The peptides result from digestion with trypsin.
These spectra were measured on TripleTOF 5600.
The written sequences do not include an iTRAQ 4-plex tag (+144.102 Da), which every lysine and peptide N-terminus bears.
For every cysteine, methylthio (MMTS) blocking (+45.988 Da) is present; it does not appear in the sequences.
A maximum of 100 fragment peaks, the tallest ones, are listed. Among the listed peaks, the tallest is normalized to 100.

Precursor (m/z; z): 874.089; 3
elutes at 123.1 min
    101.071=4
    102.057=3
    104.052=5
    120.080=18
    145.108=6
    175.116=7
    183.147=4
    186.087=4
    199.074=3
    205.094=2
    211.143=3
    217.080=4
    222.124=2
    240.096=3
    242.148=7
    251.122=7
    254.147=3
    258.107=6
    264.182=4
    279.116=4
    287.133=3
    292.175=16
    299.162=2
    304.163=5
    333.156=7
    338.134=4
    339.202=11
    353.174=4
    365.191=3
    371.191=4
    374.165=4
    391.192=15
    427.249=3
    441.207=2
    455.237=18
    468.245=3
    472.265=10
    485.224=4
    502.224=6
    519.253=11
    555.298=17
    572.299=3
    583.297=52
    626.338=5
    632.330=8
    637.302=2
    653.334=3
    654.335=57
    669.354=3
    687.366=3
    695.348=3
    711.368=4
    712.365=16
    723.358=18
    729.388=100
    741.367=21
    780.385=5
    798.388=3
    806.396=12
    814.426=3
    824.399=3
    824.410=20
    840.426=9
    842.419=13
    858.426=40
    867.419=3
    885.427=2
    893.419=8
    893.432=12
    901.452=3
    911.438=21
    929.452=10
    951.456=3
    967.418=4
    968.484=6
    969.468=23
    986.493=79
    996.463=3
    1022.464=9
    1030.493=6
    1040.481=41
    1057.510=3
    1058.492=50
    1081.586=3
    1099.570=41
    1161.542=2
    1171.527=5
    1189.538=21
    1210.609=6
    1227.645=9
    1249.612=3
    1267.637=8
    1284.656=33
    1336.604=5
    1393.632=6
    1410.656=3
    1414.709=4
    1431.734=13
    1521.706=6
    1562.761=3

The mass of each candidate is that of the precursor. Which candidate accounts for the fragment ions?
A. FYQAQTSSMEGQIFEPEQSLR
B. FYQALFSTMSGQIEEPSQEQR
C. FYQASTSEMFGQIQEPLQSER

FYQASTSEMFGQIQEPLQSER, option C. In terms of matched b and y ions, the counts are 10 for A, 5 for B and 26 for C.

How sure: 0.99
Interpreted peaks: 729.388 (y6) | 986.493 (y8) | 654.335 (b4) | 583.297 (b3) | 1058.492 (b8) | 1099.570 (y9) | 1040.481 (b8-H2O) | 858.426 (y7) | 1284.656 (y11) | 969.468 (y8-NH3) | 741.367 (b5) | 1189.538 (b9) | 911.438 (b7-H2O) | 824.410 (b6-H2O) | 723.358 (b5-H2O) | 455.237 (b2) | 120.080 (Imm-F) | 555.298 (a3) | 712.365 (y6-NH3) | 292.175 (b1) | 391.192 (y3) | 842.419 (b6) | 1431.734 (y12) | 339.202 (internal PLQ) | 519.253 (y4) | 929.452 (b7) | 840.426 (y7-H2O) | 1227.645 (y10) | 1267.637 (y11-NH3) | 632.330 (y5) | 333.156 (internal FGQ) | 175.116 (y1) | 242.148 (internal QI) | 251.122 (y4-H2O^2) | 968.484 (y8-H2O) | 1210.609 (y10-NH3) | 502.224 (y4-NH3) | 1521.706 (b12) | 1030.493 (a8) | 1393.632 (b11) | 145.108 (tag ion) | 258.107 (internal QE) | 1336.604 (b10) | 626.338 (a4) | 104.052 (Imm-M) | 1171.527 (b9-H2O) | 304.163 (y2) | 186.087 (internal GQ) | 711.368 (y6-H2O) | 371.191 (internal IQE) | 1414.709 (y12-NH3) | 264.182 (a1) | 101.071 (Imm-Q) | 183.147 (internal PL-CO) | 279.116 (internal MF) | 217.080 (internal SE) | 374.165 (y3-NH3) | 240.096 (internal QE-H2O) | 365.191 (y6^2) | 427.249 (a2) | 814.426 (a6) | 468.245 (internal IQEP) | 287.133 (y2-NH3) | 1562.761 (y13) | 211.143 (internal PL) | 901.452 (a7) | 637.302 (b4-NH3) | 1161.542 (a9)